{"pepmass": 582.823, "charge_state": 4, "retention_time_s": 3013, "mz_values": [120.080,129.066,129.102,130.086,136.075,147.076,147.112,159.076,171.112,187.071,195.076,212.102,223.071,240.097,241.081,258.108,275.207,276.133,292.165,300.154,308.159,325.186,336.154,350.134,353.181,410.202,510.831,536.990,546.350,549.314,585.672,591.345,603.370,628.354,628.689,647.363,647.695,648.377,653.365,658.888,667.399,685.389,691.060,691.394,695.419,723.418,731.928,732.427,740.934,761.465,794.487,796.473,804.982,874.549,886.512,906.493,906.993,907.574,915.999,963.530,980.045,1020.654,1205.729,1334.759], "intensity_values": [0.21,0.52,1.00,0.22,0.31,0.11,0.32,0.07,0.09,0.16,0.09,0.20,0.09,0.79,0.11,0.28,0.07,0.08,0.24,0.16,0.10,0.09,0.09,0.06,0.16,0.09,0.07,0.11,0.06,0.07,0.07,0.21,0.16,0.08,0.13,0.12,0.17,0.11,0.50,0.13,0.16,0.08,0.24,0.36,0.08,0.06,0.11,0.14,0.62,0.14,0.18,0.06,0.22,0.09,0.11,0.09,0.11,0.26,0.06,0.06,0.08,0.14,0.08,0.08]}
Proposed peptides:
- EQLGEYKFQNALLVRYTKK	very strong, 99%
Calculated mass: 2327.2638 Da
Bond coverage: 14 of 18
Protein: Albumin (ALB, P02768)
Protein positions: 420-438
Neutral mass: 2327.263 Da
Residues the ladder does not order: E1-Q2, G4-E5, R15-T17
Fragment assignments: immonium F = 120.080; y1-H2O = 129.102; y1-NH3 = 130.086; immonium Y = 136.075; y1 = 147.112; internal-GE-CO = 159.076; internal-LG = 171.112; internal-GE = 187.071; b2-H2O = 240.097; b2-NH3 = 241.081; b2 = 258.108; y2 = 275.207; internal-FQ = 276.133; internal-YK = 292.165; internal-LGE = 300.154; internal-GEY = 350.134; b3-H2O = 353.181; b4-H2O = 410.202; y8^2 = 510.831; y13^3 = 536.990; y9^2 = 546.350; internal-RYTK = 549.314; y14^3 = 591.345; y10^2 = 603.370; y16^3 = 653.365; y11-NH3^2 = 658.888; y11^2 = 667.399; y17^3 = 691.060; y17^3 M+1 = 691.394; y5 = 695.419; y12-H2O^2 = 731.928; y12-NH3^2 = 732.427; y12^2 = 740.934; y6 = 794.487; y13-NH3^2 = 796.473; y13^2 = 804.982; y14^2 = 886.512; y7 = 907.574; y8 = 1020.654; y10 = 1205.729

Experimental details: Biological source: Homo sapiens. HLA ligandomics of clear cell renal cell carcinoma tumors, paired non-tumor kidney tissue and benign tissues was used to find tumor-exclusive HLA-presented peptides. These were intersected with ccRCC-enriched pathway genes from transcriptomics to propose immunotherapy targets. Recorded for this sample: material: tumor tissue; clinical group: clear cell renal cell carcinoma; extract: HLA class II peptides (Tü39 and L243 immunoprecipitation). The spectra come from peptides that were not subjected to protease digestion. The spectra come from LTQ Orbitrap, and fragmentation was by HCD.